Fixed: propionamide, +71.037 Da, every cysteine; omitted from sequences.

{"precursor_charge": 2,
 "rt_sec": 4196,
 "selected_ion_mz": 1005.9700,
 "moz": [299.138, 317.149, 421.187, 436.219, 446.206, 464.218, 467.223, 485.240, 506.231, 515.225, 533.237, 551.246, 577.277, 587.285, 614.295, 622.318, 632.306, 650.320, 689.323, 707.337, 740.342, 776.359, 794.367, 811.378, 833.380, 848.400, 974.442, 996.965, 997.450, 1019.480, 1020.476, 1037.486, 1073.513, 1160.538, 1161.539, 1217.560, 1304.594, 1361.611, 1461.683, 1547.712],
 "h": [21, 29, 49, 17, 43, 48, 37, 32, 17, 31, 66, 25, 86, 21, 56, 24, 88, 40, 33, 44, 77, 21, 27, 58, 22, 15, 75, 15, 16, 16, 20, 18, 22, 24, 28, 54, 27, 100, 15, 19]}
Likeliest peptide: SGATFSVGSGSVYAYGVMDR, probability 99%
PTMs: none | Molecular formula: C87H131N23O30S | Monoisotopic mass: 2009.9153 Da | Cleavages seen: 13 of 19 | Precursor neutral mass: 2009.925 Da | Specificity: one end was not made by the enzyme
Labelled peaks: {"b4-18": 299.138, "b4": 317.149, "y3": 421.187, "a5": 436.219, "b5-18": 446.206, "b5": 464.218, "b6-18": 533.237, "b6": 551.246, "y5": 577.277, "a7": 622.318, "b7-18": 632.306, "b7": 650.320, "b8-18": 689.323, "b8": 707.337, "y6": 740.342, "b9-18": 776.359, "b9": 794.367, "y7": 811.378, "b10-18": 833.380, "y8": 974.442, "precursor-18^2": 996.965, "precursor-17^2": 997.450, "b12-18": 1019.480, "b12-18 iso1": 1020.476, "b12": 1037.486, "y9": 1073.513, "y10": 1160.538, "y10 iso1": 1161.539, "y11": 1217.560, "y12": 1304.594, "y13": 1361.611, "y15": 1547.712}

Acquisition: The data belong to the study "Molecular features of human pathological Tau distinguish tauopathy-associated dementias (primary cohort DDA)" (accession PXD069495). Sample: Homo sapiens. The proteins underwent trypsin digestion. The spectra were recorded on timsTOF Pro.